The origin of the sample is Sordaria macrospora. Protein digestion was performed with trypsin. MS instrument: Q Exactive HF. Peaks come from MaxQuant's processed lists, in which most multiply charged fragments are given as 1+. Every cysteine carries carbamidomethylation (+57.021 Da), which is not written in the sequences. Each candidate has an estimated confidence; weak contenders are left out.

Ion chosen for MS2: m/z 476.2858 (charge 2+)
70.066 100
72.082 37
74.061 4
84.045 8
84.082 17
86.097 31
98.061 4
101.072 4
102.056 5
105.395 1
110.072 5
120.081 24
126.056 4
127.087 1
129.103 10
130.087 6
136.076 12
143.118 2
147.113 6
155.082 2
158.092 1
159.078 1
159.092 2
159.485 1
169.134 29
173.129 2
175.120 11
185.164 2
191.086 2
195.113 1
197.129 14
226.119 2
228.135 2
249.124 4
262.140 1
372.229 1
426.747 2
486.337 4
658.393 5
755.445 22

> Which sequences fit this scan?
VPPGDVVIR - 0.98

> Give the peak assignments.
175.120 → y1 +R
486.337 → y4 +VVI
658.393 → y6 +GD
755.445 → y7 +P
197.129 → b2 +VP
158.092 → y1-NH3
169.134 → a2
127.087 → internal-PG-CO
155.082 → internal-PG
195.113 → internal-PP
70.066 → immonium P
72.082 → immonium V
86.097 → immonium L/I

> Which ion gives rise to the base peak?
The peak at m/z 70.066 is assigned to immonium P, which represents the immonium ion of proline.

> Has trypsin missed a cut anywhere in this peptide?
None were missed.